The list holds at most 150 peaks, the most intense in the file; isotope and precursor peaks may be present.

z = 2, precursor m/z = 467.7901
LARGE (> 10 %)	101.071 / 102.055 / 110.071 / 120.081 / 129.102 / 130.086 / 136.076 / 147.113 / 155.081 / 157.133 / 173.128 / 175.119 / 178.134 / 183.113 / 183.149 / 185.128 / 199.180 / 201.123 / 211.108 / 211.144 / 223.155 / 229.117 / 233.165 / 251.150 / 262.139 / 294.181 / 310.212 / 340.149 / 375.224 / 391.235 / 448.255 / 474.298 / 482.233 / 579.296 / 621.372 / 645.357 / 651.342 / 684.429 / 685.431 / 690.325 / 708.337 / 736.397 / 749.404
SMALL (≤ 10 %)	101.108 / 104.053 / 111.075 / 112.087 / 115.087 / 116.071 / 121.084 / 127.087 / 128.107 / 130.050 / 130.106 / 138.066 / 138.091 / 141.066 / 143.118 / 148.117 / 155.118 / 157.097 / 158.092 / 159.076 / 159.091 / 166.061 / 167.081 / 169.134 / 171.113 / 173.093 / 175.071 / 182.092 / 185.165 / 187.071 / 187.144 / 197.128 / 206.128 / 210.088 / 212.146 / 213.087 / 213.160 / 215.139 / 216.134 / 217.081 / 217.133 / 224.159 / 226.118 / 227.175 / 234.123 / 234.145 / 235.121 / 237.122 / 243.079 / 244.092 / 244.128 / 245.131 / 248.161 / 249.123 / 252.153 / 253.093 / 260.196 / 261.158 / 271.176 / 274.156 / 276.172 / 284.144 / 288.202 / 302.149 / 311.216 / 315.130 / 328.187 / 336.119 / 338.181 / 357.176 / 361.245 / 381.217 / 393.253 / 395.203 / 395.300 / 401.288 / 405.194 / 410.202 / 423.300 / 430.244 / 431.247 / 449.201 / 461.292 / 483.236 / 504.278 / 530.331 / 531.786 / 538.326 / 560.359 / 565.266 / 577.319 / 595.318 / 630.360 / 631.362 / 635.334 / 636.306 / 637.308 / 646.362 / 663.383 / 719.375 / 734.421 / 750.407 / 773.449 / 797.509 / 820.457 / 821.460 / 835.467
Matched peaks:
101.108,imm K
110.071,imm H
111.075,imm H 13C
129.102,y1-H2O
130.086,y1-NH3
130.106,y1-H2O 13C
147.113,y1
148.117,y1 13C
223.155,a2
224.159,a2 13C
244.128,y2-H2O
251.150,b2
252.153,b2 13C
262.139,y2
310.212,int. PLV
311.216,int. PLV 13C
328.187,int. VLD
375.224,y3
423.300,int. LPLV
461.292,b4
474.298,y4
538.326,int. PLVLD
560.359,b5
684.429,y6
685.431,y6 13C
797.509,y7
Putative IDs:
  HLPLVLDK 0.99
Modified residues: none; Intensity explained: 32%; Bonds covered: 6 of 7; From protein: LD20667p (Zir, Q9VPI9); Residues: 815-822; Precursor neutral mass: 933.566 Da; Residues whose order the peaks leave open: P3-L4

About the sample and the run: Source species: Drosophila melanogaster. Cleaved with trypsin. The spectra come from Q Exactive, and fragmentation was by HCD.